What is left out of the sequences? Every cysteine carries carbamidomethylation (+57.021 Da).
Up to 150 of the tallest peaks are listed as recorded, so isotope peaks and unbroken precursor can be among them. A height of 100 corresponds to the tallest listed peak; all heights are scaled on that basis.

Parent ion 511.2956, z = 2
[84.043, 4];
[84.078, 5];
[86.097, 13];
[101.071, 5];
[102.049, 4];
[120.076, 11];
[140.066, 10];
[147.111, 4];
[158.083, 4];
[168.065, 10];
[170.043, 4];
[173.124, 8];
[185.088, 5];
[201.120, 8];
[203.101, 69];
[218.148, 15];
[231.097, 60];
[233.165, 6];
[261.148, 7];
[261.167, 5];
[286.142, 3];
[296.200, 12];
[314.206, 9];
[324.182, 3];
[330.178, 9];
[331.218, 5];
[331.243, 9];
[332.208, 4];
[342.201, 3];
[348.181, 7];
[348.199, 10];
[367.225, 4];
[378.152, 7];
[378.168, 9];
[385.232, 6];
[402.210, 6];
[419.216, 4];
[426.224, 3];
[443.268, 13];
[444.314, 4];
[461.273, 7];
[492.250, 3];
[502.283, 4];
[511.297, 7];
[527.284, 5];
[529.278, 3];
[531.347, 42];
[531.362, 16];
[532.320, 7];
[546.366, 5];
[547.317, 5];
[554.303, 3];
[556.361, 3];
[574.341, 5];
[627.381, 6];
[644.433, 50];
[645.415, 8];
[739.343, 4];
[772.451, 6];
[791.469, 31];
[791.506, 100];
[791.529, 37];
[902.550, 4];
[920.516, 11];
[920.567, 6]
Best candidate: TEFLSLLAK
Probability: 99%
Close rivals: none found
Monoisotopic mass: 1020.5855 Da; Backbone bonds with an ion: 6 of 8; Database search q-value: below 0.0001; Observed mass: 1020.577 Da; Order taken from the database: T1-E2
Peak annotations: 84.043 = imm. E-18, 86.097 = imm. L/I, 147.111 = y1, 201.120 = y2-17, 203.101 = a2, 218.148 = y2, 231.097 = b2, 314.206 = y3-17, 378.168 = b3, 444.314 = y4, 461.273 = FLSL internal, 502.283 = p-18(2+), 511.297 = p(2+), 531.347 = y5, 644.433 = y6, 791.506 = y7, 902.550 = y8-18

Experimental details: The biological source of the sample is Homo sapiens. Proteolytic enzyme: trypsin. Instrument = TripleTOF 5600.